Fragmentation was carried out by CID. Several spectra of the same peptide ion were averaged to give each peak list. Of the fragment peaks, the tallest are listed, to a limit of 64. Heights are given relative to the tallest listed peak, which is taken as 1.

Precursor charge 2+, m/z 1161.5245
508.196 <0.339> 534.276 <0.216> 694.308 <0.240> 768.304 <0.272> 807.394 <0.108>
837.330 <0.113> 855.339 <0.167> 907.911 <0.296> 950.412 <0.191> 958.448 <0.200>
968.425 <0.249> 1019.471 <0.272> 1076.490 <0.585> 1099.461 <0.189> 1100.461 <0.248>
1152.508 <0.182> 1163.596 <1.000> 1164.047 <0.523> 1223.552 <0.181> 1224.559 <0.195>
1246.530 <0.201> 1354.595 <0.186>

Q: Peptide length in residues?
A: It has 21 residues.

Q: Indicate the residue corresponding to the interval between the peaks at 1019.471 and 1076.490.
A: A gap of 57.019 fits glycine (G), residue mass 57.021.

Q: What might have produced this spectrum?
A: FSGDTPYSLMFGPDIC(cam)GTQTK
ID confidence: 99%

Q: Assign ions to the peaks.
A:
ion	m/z
b5	508.196
y5	534.276
y6	694.308
b7	768.304
y7	807.394
b8-H2O	837.330
b8	855.339
y16^2	907.911
b9-H2O	950.412
y17^2	958.448
b9	968.425
y9	1019.471
y10	1076.490
b10	1099.461
b10+i	1100.461
precursor-H2O^2	1152.508
y11	1223.552
y11+i	1224.559
b11	1246.530
y12	1354.595

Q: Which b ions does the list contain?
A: b5, b7, b8, b9, b10 and b11.